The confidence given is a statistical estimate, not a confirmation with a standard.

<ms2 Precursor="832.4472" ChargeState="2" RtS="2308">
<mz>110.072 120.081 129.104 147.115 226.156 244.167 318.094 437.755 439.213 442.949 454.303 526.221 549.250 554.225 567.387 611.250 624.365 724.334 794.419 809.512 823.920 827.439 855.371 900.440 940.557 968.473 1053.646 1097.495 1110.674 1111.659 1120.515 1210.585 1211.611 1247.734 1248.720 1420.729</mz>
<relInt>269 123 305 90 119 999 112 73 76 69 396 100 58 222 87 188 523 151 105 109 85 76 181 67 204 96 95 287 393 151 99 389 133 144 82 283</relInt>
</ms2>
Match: DDSVHGIMIELPLPK 0.99
Intensity explained: 84%
Backbone bonds with an ion: 11 of 14
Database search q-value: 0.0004
Protein match: Bifunctional protein FolD (folD, A0A1M6I5N1)
Location: 88-102
Measured neutral mass: 1662.880 Da
Annotated peaks:
147.115	y1
244.167	y2
454.303	y4
567.387	y5
809.512	y7
940.557	y8
1053.646	y9
1110.674	y10
1247.734	y11
624.365	y11 2+
318.094	b3
554.225	b5
611.250	b6
724.334	b7
855.371	b8
968.473	b9
1097.495	b10
549.250	b10 2+
1210.585	b11
1420.729	b13
129.104	y1-H2O
226.156	y2-H2O
823.920	prec-NH3 2+
439.213	internal-HGIM
110.072	imm. H

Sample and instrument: Origin (species): Desulfofundulus sp. TPOSR. Conditions of this sample: strain: TPOSR (DSM 110707); genome: GCF_011393055.1; material: cells; treatment: methanol (20 mM) as electron donor; time: mid-exponential phase. The protein sample was treated with trypsin for digestion. MS instrument: Orbitrap Exploris 480 | fragmentation: HCD.